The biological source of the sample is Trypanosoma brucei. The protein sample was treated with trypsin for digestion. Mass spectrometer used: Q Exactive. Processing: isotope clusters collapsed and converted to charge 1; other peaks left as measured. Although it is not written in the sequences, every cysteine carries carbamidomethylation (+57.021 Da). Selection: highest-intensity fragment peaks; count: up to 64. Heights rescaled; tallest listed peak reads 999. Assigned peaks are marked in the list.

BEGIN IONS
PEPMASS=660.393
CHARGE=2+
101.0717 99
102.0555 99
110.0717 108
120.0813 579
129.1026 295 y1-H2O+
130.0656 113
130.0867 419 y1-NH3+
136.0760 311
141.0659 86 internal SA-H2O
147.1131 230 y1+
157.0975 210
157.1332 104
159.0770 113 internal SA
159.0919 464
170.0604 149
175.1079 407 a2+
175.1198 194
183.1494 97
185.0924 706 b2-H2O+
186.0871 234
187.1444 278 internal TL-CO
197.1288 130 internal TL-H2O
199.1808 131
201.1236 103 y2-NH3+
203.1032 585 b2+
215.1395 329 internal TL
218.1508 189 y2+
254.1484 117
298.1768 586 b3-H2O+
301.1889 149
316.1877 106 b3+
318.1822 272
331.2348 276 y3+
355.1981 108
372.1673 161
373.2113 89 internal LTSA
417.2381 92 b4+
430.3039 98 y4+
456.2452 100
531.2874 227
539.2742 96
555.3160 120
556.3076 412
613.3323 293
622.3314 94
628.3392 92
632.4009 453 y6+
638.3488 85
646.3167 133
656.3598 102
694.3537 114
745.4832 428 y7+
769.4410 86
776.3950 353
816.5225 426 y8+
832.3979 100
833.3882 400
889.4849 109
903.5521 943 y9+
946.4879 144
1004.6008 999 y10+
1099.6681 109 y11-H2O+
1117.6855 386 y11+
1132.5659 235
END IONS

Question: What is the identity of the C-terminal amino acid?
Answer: Lysine [K].

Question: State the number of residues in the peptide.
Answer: Peptide length = 13 residues.

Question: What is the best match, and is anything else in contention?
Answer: TTLTSAITTVLAK
Reliability: 99%

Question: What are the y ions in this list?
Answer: y1, y2, y3, y4, y6, y7, y8, y9, y10 and y11.